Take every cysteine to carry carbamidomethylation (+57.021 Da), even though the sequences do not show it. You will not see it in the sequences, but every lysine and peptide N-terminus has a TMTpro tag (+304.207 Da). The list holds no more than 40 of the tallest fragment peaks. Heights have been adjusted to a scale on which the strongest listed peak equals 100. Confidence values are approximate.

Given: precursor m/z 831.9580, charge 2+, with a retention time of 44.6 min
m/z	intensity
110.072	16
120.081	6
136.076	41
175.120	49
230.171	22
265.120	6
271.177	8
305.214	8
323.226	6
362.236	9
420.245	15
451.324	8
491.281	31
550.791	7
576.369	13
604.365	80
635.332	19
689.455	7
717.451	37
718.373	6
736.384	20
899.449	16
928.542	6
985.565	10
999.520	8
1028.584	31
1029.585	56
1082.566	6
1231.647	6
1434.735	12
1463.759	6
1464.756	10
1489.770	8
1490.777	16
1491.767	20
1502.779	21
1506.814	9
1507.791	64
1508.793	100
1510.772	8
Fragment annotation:
- 136.076: imm Y
- 175.120: y1
- 271.177: y2-NH3
- 305.214: tag ion
- 362.236: b1
- 635.332: b4
- 718.373: b5-H2O
- 736.384: b5
- 899.449: b6
- 1028.584: y8
Ranking:
  GASDTYVTYLIR, 90%
PTMs: only the fixed ones; Molecular formula: C69[13C]7H120N16[15N]2O23; Mass error: +3.9 ppm; Cleavages seen: 5 of 11; Protein match: Receptor-type tyrosine-protein phosphatase eta (Ptprj, Q64455); Protein positions: 778-789; Protein's organism: Mus musculus

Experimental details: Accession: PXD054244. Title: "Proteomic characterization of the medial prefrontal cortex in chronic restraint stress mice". In terms of species, the sample is from Mus musculus. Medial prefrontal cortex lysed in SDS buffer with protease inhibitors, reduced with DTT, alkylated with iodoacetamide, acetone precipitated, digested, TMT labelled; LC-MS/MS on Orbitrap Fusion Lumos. Conditions of this sample: material: medial prefrontal cortex. The sample was digested using trypsin. Note that the instrument was Orbitrap Fusion Lumos.